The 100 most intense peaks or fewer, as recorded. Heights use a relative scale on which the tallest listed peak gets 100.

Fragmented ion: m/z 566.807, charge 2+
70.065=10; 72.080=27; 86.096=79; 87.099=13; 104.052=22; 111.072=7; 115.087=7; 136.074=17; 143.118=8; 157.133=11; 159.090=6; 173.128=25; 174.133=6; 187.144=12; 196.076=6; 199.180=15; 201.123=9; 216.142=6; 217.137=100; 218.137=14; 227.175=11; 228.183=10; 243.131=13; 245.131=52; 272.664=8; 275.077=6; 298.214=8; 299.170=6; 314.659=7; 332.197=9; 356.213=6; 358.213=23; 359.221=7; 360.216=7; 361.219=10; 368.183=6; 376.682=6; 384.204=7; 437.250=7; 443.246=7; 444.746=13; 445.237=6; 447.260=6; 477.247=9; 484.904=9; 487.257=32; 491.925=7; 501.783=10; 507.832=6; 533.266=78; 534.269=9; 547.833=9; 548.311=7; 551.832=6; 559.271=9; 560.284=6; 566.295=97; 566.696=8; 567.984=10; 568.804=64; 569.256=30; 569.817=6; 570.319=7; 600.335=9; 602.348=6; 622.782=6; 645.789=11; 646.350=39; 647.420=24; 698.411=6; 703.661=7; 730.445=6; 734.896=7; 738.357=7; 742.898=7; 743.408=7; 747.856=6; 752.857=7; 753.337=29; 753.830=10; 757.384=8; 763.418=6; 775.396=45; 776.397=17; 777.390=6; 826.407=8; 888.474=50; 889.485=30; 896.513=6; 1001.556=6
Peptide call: MLLEIGDVSR
Estimated confidence: 0.90
Monoisotopic mass: 1131.5958 Da; Share of listed intensity explained: 49%; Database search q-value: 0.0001; Protein match: Citrate synthase (gltA, G4SWZ4); Precursor neutral mass: 1131.599 Da; Order not shown by the fragments: G6-D7, V8-R10
Marked peaks:
217.137 a2
86.096 imm. L/I
533.266 y5
245.131 b2
888.474 y8
775.396 y7
646.350 y6
487.257 b4
889.485 y8 13C
72.080 imm. V
358.213 b3
104.052 imm. M
776.397 y7 13C
199.180 internal-LL-28
87.099 imm. L/I 13C
243.131 internal-LE
444.746 y8(2+)
227.175 internal-LL
361.219 y3
600.335 b5
534.269 y5 13C
757.384 y7-18
1001.556 y9

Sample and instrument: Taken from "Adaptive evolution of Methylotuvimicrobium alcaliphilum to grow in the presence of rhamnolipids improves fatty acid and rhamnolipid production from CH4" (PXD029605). Sample from Methylotuvimicrobium alcaliphilum 20Z. Sample conditions: material: cells; medium: Pi medium with methane. Digest: trypsin. The mass spectrometer used for acquisition was 6550 iFunnel Q-TOF LC/MS.